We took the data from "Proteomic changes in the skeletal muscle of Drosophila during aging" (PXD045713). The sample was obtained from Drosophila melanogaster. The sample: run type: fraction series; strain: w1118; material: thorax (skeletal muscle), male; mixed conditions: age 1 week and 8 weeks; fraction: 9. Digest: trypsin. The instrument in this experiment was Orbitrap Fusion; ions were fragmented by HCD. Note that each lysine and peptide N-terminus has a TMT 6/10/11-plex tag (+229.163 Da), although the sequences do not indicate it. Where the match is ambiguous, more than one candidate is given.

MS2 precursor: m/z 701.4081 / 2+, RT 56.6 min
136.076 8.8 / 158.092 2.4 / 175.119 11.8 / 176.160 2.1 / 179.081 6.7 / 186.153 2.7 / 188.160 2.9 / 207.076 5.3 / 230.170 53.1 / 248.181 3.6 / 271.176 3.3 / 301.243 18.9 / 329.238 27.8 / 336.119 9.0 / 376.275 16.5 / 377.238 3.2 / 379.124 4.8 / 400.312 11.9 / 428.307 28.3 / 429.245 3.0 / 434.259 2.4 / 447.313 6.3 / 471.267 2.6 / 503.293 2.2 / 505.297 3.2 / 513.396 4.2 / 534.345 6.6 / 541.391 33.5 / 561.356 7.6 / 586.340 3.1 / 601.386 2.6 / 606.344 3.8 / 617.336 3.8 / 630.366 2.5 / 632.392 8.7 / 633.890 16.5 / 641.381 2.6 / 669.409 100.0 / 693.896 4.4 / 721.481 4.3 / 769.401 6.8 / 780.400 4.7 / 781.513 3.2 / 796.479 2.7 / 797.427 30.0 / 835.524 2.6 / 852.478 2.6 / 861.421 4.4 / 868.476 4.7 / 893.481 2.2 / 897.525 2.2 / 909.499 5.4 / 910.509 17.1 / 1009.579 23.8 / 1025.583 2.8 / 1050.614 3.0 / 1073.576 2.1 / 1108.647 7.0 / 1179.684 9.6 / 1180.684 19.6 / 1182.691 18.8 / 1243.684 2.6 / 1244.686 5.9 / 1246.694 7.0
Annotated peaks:
136.076 imm. Y
230.170 tag ion
376.275 y1
377.238 b1
434.259 b2
505.297 b3
534.345 y3
606.344 b4
769.401 b5
796.479 y5
868.476 b6
897.525 y6
1025.583 y8
Proposed sequence: FGATYVGTK (prob. 90%)
Calculated mass: 1400.8069 Da; Share of listed intensity explained: 18%; Bond coverage: 7 of 8; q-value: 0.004; Order taken from the database: G7-T8
Probable second peptide in the scan: VVLPM(+15.99)NSQIR/2 at m/z 701.41, with y1 175.119, b2 428.307, y4 503.293, b3 541.391, y5 617.336, y7 861.421, y9 1073.576